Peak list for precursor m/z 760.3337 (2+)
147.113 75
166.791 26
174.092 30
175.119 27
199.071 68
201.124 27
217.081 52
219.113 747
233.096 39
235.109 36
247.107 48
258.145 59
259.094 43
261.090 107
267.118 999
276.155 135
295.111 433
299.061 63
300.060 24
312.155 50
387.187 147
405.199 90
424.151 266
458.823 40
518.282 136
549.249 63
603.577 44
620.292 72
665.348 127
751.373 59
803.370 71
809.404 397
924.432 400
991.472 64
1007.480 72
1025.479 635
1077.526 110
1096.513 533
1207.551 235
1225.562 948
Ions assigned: 147.113 (y1 +K) | 276.155 (y2 +E) | 405.199 (y3 +E) | 518.282 (y4 +I) | 665.348 (y5 +F) | 809.404 (y7 +GS) | 924.432 (y8 +D) | 1025.479 (y9 +T) | 1096.513 (y10 +A) | 1225.562 (y11 +E) | 295.111 (b2 +YM) | 424.151 (b3 +E) | 258.145 (y2-H2O) | 387.187 (y3-H2O) | 1007.480 (y9-H2O) | 1207.551 (y11-H2O) | 267.118 (a2) | 199.071 (internal TD-H2O) | 217.081 (internal TD) | 233.096 (internal ME-CO) | 235.109 (internal SF) | 259.094 (internal EE) | 261.090 (internal ME)
ID: YMEATDGSFIEEK
Assignment confidence: almost certain, 99%
Elemental formula: C66H98N14O25S
Calculated mass: 1518.6548 Da
Bonds covered: 10 of 12
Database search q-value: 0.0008
Peptide ends: one end was not made by the enzyme

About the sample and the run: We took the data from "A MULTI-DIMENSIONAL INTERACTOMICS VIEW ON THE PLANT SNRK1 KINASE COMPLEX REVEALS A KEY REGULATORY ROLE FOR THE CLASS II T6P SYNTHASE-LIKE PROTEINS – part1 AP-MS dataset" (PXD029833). Sample organism: Arabidopsis thaliana. The study maps the protein interaction landscape of the plant SnRK1 kinase complex in Arabidopsis. This part holds affinity purification–mass spectrometry runs of GSrhino-tagged SnRK1 subunits and interactors, expressed in cell cultures or seedlings, with some experiments using DSP cross-linking or digitonin. Peptides were produced with trypsin as the protease.